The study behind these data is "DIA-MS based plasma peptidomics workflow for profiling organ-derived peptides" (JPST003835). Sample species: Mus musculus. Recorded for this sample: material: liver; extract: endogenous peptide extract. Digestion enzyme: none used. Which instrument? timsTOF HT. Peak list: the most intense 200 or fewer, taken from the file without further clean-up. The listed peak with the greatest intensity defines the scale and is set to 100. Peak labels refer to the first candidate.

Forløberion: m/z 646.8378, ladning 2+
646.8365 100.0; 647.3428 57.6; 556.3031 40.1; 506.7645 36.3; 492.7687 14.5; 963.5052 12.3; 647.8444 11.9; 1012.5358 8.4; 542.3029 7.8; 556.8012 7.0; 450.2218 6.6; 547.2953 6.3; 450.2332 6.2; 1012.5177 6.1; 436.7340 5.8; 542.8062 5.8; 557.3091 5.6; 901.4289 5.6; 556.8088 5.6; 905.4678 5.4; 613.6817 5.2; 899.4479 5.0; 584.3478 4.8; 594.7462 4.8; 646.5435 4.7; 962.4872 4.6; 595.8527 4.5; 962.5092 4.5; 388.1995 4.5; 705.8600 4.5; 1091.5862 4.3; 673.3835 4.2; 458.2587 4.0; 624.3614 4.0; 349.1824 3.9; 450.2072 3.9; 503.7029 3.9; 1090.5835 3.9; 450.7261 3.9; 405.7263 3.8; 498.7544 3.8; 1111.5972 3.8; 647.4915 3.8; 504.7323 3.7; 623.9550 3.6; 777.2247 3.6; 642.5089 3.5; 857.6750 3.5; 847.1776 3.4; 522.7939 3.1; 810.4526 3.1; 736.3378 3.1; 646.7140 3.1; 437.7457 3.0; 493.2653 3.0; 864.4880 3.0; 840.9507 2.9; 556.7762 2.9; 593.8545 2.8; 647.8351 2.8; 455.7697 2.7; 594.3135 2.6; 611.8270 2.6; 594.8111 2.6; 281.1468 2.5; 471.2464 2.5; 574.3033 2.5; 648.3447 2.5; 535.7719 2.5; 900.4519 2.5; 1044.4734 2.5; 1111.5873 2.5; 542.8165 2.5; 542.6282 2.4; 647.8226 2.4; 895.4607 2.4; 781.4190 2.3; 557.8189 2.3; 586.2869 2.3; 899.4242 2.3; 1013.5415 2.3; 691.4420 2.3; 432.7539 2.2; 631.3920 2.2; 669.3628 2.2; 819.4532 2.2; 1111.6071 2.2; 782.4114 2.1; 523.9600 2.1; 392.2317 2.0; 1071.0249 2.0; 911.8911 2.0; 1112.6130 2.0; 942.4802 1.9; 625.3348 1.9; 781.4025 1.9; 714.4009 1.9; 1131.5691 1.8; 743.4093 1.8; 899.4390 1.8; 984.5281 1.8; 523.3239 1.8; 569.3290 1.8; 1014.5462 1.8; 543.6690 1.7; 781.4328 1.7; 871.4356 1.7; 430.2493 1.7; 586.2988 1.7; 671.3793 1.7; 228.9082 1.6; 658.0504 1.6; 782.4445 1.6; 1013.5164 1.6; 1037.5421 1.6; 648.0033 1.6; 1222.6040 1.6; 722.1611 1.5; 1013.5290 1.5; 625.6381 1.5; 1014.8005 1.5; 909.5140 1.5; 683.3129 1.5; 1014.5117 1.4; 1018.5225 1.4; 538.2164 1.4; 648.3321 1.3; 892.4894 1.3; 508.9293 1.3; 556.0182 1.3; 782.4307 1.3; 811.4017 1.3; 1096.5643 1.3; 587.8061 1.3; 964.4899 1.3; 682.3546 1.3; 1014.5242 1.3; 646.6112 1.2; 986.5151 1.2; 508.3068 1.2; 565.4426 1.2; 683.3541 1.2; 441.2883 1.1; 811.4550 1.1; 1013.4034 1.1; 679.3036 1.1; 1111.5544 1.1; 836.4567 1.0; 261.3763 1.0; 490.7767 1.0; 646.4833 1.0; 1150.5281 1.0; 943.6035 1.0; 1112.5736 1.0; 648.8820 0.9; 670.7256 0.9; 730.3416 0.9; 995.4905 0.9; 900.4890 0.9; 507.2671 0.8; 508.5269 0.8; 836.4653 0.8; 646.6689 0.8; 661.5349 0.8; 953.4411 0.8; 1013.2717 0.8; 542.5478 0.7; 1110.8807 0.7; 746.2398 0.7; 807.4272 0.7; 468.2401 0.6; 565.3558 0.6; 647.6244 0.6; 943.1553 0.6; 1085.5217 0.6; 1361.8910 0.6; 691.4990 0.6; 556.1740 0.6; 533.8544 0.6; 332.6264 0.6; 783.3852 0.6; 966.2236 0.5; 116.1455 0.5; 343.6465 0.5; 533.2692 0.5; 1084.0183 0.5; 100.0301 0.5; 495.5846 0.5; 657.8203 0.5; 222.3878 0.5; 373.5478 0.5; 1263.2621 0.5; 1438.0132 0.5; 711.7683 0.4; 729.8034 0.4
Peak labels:
281.1468 y(2)
905.4678 y(7)
962.4872 y(8)
1090.5835 y(9)
388.1995 b(4)
899.4390 b(8)
450.2218 b(8)²⁺
1012.5177 b(9)
506.7645 b(9)²⁺
1111.5972 b(10)
556.3031 b(10)²⁺
995.4905 b(9)-NH3
547.2953 b(10)-H2O²⁺
871.4356 a(8)
984.5281 a(9)
646.8365 precursor²⁺
471.2464 internal-EEIV
450.7261 b(8)²⁺ 13C
507.2671 b(9)²⁺ 13C
556.8012 b(10)²⁺ 13C
556.8088 b(10)²⁺ 13C
557.3091 b(10)²⁺ 13C2
647.3428 precursor²⁺ 13C
1091.5862 y(9) 13C
Plausible peptides: {"AMKGPREEIVY": 0.99}
Molecular formula: C57H93N15O17S | Calculated mass: 1291.6595 Da | Mass error: +1.2 ppm | Explained intensity: 45% | Bonds covered: 6 of 10 | Neutral mass: 1291.661 Da